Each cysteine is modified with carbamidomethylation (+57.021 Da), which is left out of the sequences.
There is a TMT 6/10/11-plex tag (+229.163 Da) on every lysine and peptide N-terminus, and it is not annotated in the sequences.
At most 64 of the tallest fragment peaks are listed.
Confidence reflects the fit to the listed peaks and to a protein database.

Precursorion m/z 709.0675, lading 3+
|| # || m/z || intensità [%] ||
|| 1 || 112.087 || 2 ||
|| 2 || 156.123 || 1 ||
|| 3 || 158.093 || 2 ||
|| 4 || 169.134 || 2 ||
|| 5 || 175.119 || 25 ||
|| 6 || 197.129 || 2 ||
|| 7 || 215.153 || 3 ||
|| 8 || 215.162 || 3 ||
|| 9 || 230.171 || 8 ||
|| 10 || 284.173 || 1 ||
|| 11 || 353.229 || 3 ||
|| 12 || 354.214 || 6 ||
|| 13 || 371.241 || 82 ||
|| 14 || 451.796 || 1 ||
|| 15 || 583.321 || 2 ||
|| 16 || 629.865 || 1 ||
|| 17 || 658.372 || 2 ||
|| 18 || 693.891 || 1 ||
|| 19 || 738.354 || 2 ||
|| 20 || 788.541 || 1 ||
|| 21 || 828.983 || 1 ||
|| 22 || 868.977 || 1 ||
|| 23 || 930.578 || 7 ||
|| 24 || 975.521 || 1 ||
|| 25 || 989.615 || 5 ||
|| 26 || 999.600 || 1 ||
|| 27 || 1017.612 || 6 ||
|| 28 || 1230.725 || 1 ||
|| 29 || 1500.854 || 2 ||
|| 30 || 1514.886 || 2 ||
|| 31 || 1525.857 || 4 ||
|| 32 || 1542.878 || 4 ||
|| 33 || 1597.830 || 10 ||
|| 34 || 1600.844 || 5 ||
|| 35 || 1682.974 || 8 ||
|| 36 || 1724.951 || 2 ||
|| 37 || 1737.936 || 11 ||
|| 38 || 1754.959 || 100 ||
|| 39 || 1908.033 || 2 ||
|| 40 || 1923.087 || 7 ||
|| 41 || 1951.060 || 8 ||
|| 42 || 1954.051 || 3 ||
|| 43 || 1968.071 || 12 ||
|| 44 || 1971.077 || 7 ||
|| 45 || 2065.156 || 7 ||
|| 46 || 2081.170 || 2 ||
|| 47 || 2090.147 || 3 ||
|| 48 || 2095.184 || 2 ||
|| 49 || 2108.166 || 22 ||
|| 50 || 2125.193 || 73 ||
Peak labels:
ion	m/z
y1 +R	175.119
y3 +PV	371.241
y5 +PD	583.321
b5	930.578
b6 +S	1017.612
b9^2 +PGS	629.865
b10^2 +G	658.372
b11^2 +A	693.891
b12 +R	1542.878
b14 +PD	1754.959
y1-NH3	158.093
y3-H2O	353.229
y3-NH3	354.214
b6-H2O	999.600
b12-NH3	1525.857
b14-NH3	1737.936
b14-H2O^2	868.977
a6	989.615
a12	1514.886
p	2125.193
PV-CO internal	169.134
PV internal	197.129
immonium R-NH3	112.087
tag ion	230.171
Proposed peptide: GKTANSPGSGARPDPVR
Probability correct: 0.99
PTMs: only the fixed ones
Calculated mass: 2124.1805 Da
Intensity explained: 75%
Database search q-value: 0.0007
Species: Homo sapiens
Observed mass: 2124.181 Da

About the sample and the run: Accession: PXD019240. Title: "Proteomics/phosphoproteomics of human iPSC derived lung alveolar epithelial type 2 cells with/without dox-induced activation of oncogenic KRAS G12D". Origin (species): Homo sapiens. Recorded for this sample: strain: iPSC line with NKX2-1 GFP and SFTPC tdTomato reporters; material: iPSC-derived alveolar epithelial type 2 cells; genotype: doxycycline-inducible KRAS G12D in AAVS1; extract: whole proteome; tmt mix: doxycycline vs vehicle. The protein sample was treated with trypsin for digestion. Instrument for these spectra: Q Exactive HF-X. Fragments with a clear isotope pattern were recalculated as singly charged ions.